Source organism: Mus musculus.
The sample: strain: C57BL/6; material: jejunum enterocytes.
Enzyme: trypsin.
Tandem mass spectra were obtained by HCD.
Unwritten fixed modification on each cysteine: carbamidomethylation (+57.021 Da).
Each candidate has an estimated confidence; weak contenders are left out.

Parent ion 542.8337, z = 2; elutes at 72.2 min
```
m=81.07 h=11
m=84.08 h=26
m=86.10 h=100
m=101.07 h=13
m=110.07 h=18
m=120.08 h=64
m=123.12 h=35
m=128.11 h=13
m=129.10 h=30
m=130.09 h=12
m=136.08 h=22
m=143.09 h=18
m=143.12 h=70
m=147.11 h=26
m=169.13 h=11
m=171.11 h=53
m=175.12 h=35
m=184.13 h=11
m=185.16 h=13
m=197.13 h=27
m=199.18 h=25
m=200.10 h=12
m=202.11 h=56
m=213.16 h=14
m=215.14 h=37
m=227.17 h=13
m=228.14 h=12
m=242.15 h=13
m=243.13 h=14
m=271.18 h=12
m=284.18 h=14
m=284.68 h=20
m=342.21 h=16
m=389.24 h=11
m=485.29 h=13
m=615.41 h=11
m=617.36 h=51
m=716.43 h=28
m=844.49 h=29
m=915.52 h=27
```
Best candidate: EIVQLLLEK
Posterior probability: 0.98
Other contenders: nothing close
Modifications: none
Chemical formula: C50H89N11O15
Calculated monoisotopic mass: 1083.6540 Da
Error: -1.0 ppm
Share of listed intensity explained: 27%
Source protein: 2-5A-dependent ribonuclease (Rnasel, Q05921)
Fragment matches: 147.11 y1 +K; 389.24 y3 +LE; 615.41 y5 +LL; 243.13 b2 +EI; 129.10 y1-H2O; 130.09 y1-NH3; 215.14 a2; 84.08 K-NH3 immonium; 86.10 L/I immonium; 101.07 Q immonium
Looks chimeric with: GLAGAVSELLR, 2+, precursor 543.32. Ions: 171.11 b2; 175.12 y1; 242.15 b3; 617.36 y5; 716.43 y6; 844.49 y8; 915.52 y9